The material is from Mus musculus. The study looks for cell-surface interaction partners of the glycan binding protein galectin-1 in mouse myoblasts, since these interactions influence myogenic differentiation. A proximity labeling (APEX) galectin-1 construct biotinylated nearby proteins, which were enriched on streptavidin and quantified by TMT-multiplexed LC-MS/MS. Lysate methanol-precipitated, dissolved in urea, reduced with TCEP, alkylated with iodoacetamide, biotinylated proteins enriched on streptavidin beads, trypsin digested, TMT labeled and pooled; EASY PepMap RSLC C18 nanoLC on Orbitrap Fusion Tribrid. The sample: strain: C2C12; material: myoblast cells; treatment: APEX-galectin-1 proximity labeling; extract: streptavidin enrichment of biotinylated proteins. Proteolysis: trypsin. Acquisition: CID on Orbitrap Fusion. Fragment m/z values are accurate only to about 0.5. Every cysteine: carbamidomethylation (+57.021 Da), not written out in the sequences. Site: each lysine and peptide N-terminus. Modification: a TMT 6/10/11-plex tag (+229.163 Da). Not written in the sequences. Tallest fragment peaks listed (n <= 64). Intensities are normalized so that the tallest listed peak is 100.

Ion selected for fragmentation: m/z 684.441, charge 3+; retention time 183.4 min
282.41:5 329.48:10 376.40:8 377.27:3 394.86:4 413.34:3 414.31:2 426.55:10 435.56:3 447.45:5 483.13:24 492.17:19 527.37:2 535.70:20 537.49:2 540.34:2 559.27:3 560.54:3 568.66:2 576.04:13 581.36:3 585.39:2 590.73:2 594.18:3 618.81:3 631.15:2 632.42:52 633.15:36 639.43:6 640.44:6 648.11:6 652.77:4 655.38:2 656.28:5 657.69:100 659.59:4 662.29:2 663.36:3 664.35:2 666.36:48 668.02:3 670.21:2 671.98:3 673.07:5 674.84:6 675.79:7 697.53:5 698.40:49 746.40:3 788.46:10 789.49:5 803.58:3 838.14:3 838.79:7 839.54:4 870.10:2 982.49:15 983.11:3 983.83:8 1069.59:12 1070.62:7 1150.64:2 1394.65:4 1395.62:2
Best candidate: AIIIQTLPALMPLAK [very high, 99%]
Mods: only the fixed ones | Chemical formula: C91[13C]8H173N19[15N]2O22S | Intensity explained: 62% | Taxon: Mus musculus | Measured neutral mass: 2050.301 Da | Residues whose order the peaks leave open: A1-I3, I4-L7
Marked peaks: y4 2+ 329.48 | y1 376.40 | y1 isotope 377.27 | y5 2+ 394.86 | y2 447.45 | b7-H2O 2+ 483.13 | b7 2+ 492.17 | b3 527.37 | y8 2+ 535.70 | b8 2+ 540.34 | y3 560.54 | b9 2+ 576.04 | b10 2+ 632.42 | y4-H2O 639.43 | y4 657.69 | b11 2+ 698.40 | b12 2+ 746.40 | y5 788.46 | y5 isotope 789.49 | b7 982.49 | y8 1069.59 | y8 isotope 1070.62 | b9 1150.64